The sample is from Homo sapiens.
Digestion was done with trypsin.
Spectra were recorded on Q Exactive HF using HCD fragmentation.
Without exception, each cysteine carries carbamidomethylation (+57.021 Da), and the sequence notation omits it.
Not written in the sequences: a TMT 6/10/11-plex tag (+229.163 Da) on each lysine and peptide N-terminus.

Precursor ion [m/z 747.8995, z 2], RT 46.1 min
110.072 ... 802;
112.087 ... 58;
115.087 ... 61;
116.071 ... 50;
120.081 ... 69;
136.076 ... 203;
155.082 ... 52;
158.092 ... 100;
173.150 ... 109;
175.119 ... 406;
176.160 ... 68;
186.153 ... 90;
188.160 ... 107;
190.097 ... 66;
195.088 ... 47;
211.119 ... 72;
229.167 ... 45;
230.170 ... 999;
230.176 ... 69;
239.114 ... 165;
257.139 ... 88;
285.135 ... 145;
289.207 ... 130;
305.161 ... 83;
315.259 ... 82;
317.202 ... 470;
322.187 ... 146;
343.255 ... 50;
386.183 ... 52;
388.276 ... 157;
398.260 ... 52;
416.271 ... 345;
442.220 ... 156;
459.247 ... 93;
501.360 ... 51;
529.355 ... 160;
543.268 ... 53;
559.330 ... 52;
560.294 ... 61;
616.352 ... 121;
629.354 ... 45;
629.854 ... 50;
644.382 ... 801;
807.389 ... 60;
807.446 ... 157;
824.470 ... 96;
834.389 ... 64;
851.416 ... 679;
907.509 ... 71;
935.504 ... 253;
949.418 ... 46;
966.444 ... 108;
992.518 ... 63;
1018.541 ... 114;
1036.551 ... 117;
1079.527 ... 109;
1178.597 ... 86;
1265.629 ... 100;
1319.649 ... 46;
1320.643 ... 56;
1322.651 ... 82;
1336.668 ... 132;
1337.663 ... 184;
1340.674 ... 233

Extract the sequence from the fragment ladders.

The uncharged mass of the precursor at m/z 747.8995 (2+) is 1493.784 Da.

y ions, from the C-terminus, starting at water plus a proton (19.018):
y1 175.119: +156.101 = R
y2 322.187: +147.068 = F
y3 459.247: +137.060 = H
y4 560.294: +101.047 = T
y6 851.416: +291.122 = maybe Q + Y; order not shown
y7 966.444: +115.028 = D
y8 1079.527: +113.083 = L/I
y9 1178.597: +99.070 = V
Spacing between the final y ion and MH+: 316.19 = S with the terminal +229.16

The b ladder begins at 1.007 (a proton) and is read from the N-terminus:
b1 317.202: +316.195 = S with the terminal +229.16
b2 416.271: +99.069 = V
b3 529.355: +113.084 = L/I
b4 644.382: +115.027 = D
b5 807.446: +163.064 = Y
b6 935.504: +128.058 = Q
b7 1036.551: +101.047 = T
How far from the last b ion to MH+ minus water? 440.23 = residues not identified by this step

SVIDYQTHFR matches; calculated mass 1493.783 Da. Telling L from I takes more than these masses.

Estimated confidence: confident, 99%
Ion assignments: 110.07 Imm-H | 112.09 Imm-R-NH3 | 120.08 Imm-F | 136.08 Imm-Y | 158.09 y1-NH3 | 175.12 y1 | 211.12 internal TH-CO | 230.17 cleaved tag | 239.11 internal TH | 257.14 internal HF-CO | 285.14 internal HF | 289.21 a1 | 305.16 y2-NH3 | 317.20 b1 | 322.19 y2 | 386.18 internal THF | 388.28 a2 | 398.26 b2-H2O | 416.27 b2 | 442.22 y3-NH3 | 459.25 y3 | 501.36 a3 | 529.36 b3 | 543.27 y4-NH3 | 560.29 y4 | 644.38 b4 | 807.45 b5 | 834.39 y6-NH3 | 851.42 y6 | 907.51 a6 | 935.50 b6 | 949.42 y7-NH3 | 966.44 y7 | 1018.54 b7-H2O | 1036.55 b7 | 1079.53 y8 | 1178.60 y9